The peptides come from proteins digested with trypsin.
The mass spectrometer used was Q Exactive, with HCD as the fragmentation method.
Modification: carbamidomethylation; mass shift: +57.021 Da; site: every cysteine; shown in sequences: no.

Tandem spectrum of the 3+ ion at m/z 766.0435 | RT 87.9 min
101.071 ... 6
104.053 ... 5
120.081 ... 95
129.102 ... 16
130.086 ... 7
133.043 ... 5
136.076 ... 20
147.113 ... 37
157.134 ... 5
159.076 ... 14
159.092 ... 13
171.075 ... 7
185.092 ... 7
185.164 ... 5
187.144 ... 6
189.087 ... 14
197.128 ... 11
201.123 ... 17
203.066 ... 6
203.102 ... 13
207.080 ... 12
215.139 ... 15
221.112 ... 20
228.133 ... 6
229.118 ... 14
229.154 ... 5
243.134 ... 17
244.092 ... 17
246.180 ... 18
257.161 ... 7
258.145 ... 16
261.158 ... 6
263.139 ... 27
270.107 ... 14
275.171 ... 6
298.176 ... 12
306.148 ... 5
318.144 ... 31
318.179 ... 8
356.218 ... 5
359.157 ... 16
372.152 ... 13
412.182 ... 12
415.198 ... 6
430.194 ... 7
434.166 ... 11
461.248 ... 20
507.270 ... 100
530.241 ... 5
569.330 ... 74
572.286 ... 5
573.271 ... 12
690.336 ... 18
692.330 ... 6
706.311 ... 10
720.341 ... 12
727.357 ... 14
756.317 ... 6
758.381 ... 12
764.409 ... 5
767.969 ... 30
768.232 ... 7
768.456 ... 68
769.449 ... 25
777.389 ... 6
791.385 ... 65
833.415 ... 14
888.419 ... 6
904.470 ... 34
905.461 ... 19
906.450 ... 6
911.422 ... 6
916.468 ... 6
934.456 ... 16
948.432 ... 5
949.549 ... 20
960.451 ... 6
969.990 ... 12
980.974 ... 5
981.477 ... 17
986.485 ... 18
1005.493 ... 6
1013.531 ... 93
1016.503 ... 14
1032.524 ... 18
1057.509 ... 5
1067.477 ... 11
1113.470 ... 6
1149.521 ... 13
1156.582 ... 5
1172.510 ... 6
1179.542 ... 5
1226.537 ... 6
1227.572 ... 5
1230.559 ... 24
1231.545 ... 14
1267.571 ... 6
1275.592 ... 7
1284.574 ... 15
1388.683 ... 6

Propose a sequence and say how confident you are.
STFPMGSTVLDQQLGCLWQK
ID confidence: 99%

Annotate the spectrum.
{"imm(F)": 120.081, "y6": 791.385, "y1": 147.113, "y7": 904.470, "b3-H2O": 318.144, "y3": 461.248, "y8": 1032.524, "y2-NH3": 258.145, "y1-H2O": 129.102, "b2": 189.087, "DQQ internal": 372.152, "imm(W)": 159.092, "PMGSTV internal": 573.271, "y1-NH3": 130.086, "y2-H2O": 257.161, "b2-H2O": 171.075, "y10": 1275.592, "y2": 275.171, "y11": 1388.683, "imm(Q)": 101.071, "b4-H2O": 415.198, "imm(C(cam))": 133.043, "imm(M)": 104.053, "y9-NH3²⁺": 572.286, "y17²⁺": 980.974}

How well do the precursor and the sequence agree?
+2.6 ppm, based on a calculated m/z of 766.0415.

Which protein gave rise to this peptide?
WD repeat-containing protein 1 (WDR1, O75083), residues 270 to 289.

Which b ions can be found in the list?
b2.